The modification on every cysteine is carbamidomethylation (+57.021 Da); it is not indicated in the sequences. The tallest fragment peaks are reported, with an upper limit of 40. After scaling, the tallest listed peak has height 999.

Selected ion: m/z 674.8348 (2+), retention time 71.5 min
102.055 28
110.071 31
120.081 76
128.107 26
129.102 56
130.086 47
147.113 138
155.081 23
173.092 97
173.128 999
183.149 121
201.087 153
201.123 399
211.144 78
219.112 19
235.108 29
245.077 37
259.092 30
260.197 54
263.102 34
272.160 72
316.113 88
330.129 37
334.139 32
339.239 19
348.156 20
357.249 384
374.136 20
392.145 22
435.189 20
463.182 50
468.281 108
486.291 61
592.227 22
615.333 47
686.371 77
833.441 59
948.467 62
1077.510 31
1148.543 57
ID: SLAEDFAEQ[Deamidated]PIK
Match confidence: 99%
Matched intensity: 97%; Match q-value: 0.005; Protein's organism: Mus musculus
Peak labels: 102.055 [Imm-E] | 120.081 [Imm-F] | 129.102 [y1-18] | 130.086 [y1-17] | 147.113 [y1] | 173.092 [internal-AE-28] | 173.128 [a2] | 183.149 [internal-PI-28] | 201.087 [internal-AE] | 201.123 [b2] | 211.144 [internal-PI] | 219.112 [internal-FA] | 235.108 [internal-DF-28] | 245.077 [internal-ED] | 259.092 [internal-EQ[Deamidated]] | 260.197 [y2] | 263.102 [internal-DF] | 272.160 [b3] | 316.113 [internal-AED] | 330.129 [internal-AEQ[Deamidated]] | 334.139 [internal-DFA] | 339.239 [y3-18] | 348.156 [internal-FAE] | 357.249 [y3] | 374.136 [internal-EDF-18] | 392.145 [internal-EDF] | 463.182 [internal-AEDF] | 468.281 [y4-18] | 486.291 [y4] | 615.333 [y5] | 686.371 [y6] | 833.441 [y7] | 948.467 [y8] | 1077.510 [y9] | 1148.543 [y10]

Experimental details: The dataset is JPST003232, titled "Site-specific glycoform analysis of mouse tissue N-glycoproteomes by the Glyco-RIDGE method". The sample was prepared from Mus musculus. Conditions of this sample: material: stomach. Proteins were cut into peptides with trypsin. Analysis was carried out on LTQ Orbitrap Velos.